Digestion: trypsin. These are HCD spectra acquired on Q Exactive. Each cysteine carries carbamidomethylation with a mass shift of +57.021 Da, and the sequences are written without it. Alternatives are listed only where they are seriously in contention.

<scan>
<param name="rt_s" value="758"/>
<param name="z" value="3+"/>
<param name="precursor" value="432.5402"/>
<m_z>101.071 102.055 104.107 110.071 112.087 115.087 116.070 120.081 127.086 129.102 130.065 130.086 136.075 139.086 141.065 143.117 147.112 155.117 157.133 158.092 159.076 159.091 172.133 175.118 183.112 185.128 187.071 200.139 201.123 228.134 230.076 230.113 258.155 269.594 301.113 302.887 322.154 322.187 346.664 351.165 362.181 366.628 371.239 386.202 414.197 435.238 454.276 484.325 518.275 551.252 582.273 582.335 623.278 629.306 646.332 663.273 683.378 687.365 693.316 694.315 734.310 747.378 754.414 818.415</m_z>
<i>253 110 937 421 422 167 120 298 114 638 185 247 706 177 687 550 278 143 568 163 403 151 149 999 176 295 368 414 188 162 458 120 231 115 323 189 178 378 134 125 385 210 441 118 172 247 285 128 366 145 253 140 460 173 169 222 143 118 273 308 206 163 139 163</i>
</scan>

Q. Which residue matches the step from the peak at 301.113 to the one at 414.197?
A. With a residue mass of 113.084, leucine or isoleucine (L/I) matches the gap of 113.084.

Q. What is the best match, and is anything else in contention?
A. ADNLATQM[+15.9949]LM[+15.9949]R 0.99

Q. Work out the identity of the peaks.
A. y1 175.118 | y2 322.154 | y3 435.238 | y4 582.273 | b2 187.071 | b3 301.113 | b4 414.197 | y1-NH3 158.092 | y2-CH4SO 258.155 | y3-CH4SO 371.239 | y4-CH4SO 518.275 | y5-CH4SO 646.332 | y6-CH4SO 747.378 | y7-CH4SO 818.415 | a2 159.076 | a4 386.202 | Q immonium 101.071 | R-NH3 immonium 112.087

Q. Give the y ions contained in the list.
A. y1, y2, y3 and y4.

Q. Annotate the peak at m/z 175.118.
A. m/z 175.118 is identified as y1, representing the last residue (R), charge 1+.

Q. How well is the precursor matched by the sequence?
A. Compared with the calculated m/z (432.5409), the error amounts to -1.7 ppm.